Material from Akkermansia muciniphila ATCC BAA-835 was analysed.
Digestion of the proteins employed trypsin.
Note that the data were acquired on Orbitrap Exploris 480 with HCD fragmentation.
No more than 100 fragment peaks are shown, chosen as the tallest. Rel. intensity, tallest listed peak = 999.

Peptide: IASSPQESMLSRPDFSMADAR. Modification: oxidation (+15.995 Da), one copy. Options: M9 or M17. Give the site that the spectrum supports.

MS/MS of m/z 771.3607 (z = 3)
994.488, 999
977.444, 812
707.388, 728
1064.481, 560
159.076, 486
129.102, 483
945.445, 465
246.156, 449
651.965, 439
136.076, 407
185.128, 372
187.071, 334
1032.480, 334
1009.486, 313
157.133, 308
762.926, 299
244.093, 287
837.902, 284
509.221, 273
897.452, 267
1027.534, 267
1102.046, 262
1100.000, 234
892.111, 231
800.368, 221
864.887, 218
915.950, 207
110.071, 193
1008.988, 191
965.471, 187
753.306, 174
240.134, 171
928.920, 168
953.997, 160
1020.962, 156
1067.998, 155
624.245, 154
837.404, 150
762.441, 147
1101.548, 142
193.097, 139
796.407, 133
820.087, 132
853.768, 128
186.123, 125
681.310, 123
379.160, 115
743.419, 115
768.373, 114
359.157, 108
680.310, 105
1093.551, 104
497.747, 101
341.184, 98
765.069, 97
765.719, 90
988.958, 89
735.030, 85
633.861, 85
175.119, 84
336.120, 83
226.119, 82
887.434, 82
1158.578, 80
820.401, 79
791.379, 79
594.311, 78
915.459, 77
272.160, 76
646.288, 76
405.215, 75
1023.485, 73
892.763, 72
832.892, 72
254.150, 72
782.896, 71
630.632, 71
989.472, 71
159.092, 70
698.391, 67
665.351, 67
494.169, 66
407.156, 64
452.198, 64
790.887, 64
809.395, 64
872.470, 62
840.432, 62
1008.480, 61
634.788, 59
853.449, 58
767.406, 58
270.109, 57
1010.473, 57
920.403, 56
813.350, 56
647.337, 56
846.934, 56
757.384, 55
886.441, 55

The modification is located at M17, i.e. IASSPQESMLSRPDFSM(+15.99)ADAR. Ion evidence (y11^2+ at 634.788 and y7 at 813.350) fits M17, not M9.

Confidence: 98%
Ions assigned:
977.444 → y17^2+
1064.481 → y19^2+
945.445 → y17-64^2+
246.156 → y2
185.128 → b2
1032.480 → y19-64^2+
157.133 → a2
1100.000 → y20^2+
864.887 → y15^2+
928.920 → y16^2+
1020.962 → y18^2+
1067.998 → y20-64^2+
341.184 → b4-18
988.958 → y18-64^2+
175.119 → y1
272.160 → b3
832.892 → y15-64^2+
254.150 → b3-18
634.788 → y11^2+
920.403 → y16-17^2+
813.350 → y7
Likely also present: DAGYDTAAIGKWGVGGGGQSHVPMTAGPHQR, 4+, precursor 770.37. Ions: b2 187.071, b3 244.093, b4 407.156, y5 594.311, y6 665.351, y9 994.488, y10 1093.551